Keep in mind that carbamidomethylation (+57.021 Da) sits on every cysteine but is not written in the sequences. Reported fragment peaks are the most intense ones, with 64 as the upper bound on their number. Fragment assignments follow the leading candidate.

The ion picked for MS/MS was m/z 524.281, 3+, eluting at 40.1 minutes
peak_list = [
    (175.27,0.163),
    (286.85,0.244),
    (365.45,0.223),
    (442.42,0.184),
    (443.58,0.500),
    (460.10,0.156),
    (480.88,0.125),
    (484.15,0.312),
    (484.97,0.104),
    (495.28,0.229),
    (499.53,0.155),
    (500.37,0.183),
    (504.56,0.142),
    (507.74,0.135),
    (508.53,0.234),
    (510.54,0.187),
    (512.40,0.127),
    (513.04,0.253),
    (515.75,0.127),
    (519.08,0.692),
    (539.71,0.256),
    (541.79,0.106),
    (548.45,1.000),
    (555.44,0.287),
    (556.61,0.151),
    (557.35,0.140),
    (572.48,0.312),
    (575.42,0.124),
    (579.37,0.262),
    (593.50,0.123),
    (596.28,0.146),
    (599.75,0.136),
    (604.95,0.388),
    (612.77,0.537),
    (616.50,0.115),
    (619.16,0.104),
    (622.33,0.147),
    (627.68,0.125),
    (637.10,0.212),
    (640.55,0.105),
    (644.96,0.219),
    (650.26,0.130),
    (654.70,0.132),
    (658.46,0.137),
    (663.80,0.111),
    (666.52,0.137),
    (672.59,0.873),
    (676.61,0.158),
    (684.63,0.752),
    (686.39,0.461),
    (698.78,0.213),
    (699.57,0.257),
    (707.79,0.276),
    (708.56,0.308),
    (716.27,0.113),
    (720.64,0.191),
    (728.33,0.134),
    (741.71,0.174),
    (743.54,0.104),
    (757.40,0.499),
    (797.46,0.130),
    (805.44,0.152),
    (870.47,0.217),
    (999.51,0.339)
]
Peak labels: y1 at 175.27 | y4^2 at 286.85 | y7^2 at 443.58 | y8^2 at 507.74 | y10^2 at 637.10 | y11^2 at 672.59 | b5 at 557.35 | b6 at 686.39 | b7 at 757.40 | b8 at 870.47 | b9 at 999.51 | b9^2 at 500.37 | y6-NH3 at 797.46 | y4 or y9^2 at 572.48
Sequence: ARAEEEALELQRR - 99%
PTMs: none
Monoisotopic mass: 1569.8223 Da
Explained intensity: 28%
Backbone bonds with an ion: 8 of 12
Source protein: Plectin isoform X1 (PLEC, A0A6J0ULI9)
Residues: 1529-1541
Species: Pogona vitticeps

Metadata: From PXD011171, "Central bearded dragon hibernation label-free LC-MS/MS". Derived from Pogona vitticeps. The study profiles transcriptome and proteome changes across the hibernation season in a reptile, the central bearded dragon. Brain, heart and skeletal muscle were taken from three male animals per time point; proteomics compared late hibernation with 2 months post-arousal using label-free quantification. The proteins had been digested by trypsin. Note that the instrument was Orbitrap Fusion Lumos. Expect fragment mass errors of up to 0.5 m/z.